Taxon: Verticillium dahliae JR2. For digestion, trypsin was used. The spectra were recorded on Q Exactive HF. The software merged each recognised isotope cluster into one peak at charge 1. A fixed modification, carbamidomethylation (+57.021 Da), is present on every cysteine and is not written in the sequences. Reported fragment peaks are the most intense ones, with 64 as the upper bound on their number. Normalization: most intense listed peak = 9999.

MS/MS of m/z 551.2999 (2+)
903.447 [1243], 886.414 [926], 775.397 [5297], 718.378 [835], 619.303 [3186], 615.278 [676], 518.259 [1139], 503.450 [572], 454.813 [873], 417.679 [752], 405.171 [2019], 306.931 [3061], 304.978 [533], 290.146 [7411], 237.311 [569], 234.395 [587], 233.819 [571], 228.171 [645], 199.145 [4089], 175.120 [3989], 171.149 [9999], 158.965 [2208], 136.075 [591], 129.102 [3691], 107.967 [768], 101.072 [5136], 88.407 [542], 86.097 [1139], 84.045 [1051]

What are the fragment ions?
a2 = 171.149, y2 = 290.146, y7 = 775.397, Q immonium = 101.072, b2 = 199.145, y1 = 175.120, y5 = 619.303, y3 = 405.171, y8 = 903.447, L/I immonium = 86.097, y4 = 518.259, Q-NH3 immonium = 84.045, y8-NH3 = 886.414, y6 = 718.378

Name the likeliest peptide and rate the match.
VVQGVTIDDR
Confidence: 99%